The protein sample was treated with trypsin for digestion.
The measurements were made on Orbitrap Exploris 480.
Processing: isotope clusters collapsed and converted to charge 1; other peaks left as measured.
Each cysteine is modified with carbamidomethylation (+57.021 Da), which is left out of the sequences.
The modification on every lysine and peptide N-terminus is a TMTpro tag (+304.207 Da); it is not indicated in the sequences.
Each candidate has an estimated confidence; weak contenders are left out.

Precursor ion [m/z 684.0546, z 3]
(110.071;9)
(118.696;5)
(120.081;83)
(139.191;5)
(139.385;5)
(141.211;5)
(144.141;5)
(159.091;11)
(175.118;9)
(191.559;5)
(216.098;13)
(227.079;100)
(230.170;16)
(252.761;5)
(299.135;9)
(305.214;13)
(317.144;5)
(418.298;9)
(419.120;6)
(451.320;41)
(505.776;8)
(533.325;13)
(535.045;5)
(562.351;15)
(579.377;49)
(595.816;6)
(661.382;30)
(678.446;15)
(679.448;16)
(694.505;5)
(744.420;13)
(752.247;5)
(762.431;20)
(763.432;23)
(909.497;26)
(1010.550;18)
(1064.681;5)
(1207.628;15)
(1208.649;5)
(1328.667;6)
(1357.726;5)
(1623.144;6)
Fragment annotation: 120.081 immonium F | 579.377 y2 | 451.320 y1 | 661.382 b3 | 909.497 b5 | 762.431 b4 | 1010.550 b6 | 678.446 y3 | 562.351 y2-NH3 | 1207.628 b8-H2O | 533.325 b2 | 216.098 int. TN | 744.420 b4-H2O | 305.214 intact tag | 418.298 b1 | 299.135 int. TNT-H2O | 317.144 int. TNT
Peptide call: LDQTFTNTFVQK - 99%
Elemental formula: C81[13C]14H150N18[15N]4O27; Precursor mass error: +1.4 ppm; Precursor neutral mass: 2049.142 Da